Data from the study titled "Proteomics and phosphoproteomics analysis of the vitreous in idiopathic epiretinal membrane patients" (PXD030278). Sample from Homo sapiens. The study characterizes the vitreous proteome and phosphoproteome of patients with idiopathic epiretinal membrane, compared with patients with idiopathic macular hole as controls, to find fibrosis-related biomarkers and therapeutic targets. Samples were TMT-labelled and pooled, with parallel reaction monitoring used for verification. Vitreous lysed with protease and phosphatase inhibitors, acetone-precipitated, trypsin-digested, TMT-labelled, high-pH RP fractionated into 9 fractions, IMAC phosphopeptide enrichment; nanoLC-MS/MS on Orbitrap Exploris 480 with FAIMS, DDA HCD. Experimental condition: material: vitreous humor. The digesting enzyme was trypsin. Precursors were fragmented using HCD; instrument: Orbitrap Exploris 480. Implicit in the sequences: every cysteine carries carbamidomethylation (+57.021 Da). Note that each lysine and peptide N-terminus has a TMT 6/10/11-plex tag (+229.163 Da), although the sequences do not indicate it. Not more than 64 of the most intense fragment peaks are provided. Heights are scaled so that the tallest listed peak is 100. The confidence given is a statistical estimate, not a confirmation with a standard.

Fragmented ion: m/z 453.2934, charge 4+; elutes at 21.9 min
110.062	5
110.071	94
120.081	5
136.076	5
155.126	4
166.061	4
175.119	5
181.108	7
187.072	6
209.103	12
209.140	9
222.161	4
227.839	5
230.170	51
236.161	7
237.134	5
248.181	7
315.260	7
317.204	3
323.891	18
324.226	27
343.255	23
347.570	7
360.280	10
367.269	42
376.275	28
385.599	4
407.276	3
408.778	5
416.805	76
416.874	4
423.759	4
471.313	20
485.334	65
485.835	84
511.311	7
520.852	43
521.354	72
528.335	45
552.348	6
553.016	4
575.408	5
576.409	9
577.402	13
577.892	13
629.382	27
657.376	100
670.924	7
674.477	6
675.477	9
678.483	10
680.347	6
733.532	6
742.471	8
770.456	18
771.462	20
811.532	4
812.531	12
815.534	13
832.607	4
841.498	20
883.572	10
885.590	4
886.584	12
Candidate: LQGEIAHVKK (secure)
PTMs: only the fixed ones; Chemical formula: C74[13C]12H147N18[15N]3O20; Theoretical neutral mass: 1809.1445 Da; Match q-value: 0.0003; Species: Homo sapiens; Neutral mass: 1809.144 Da
Peak annotations:
110.062	5 (?)
110.071	94 (imm H)
120.081	5 (?)
136.076	5 (?)
155.126	4 (?)
166.061	4 (?)
175.119	5 (?)
181.108	7 (int. AH-CO)
187.072	6 (int. GE)
209.103	12 (int. AH)
209.140	9 (int. HV-CO)
222.161	4 (?)
227.839	5 (?)
230.170	51 (tag ion)
236.161	7 (?)
237.134	5 (int. HV)
248.181	7 (?)
315.260	7 (a1+)
317.204	3 (?)
323.891	18 (y4+++)
324.226	27 (?)
343.255	23 (b1+)
347.570	7 (y5+++)
360.280	10 (?)
367.269	42 (y2++)
376.275	28 (y1+)
385.599	4 (?)
407.276	3 (?)
408.778	5 (?)
416.805	76 (y3++)
416.874	4 (?)
423.759	4 (?)
471.313	20 (b2+)
485.334	65 (y4++)
485.835	84 (?)
511.311	7 (b3-NH3+)
520.852	43 (y5++)
521.354	72 (?)
528.335	45 (b3+)
552.348	6 (?)
553.016	4 (?)
575.408	5 (?)
576.409	9 (?)
577.402	13 (?)
577.892	13 (?)
629.382	27 (a4+)
657.376	100 (b4+)
670.924	7 (?)
674.477	6 (?)
675.477	9 (?)
678.483	10 (?)
680.347	6 (?)
733.532	6 (y2+)
742.471	8 (a5+)
770.456	18 (b5+)
771.462	20 (?)
811.532	4 (?)
812.531	12 (?)
815.534	13 (?)
832.607	4 (y3+)
841.498	20 (b6+)
883.572	10 (?)
885.590	4 (?)
886.584	12 (?)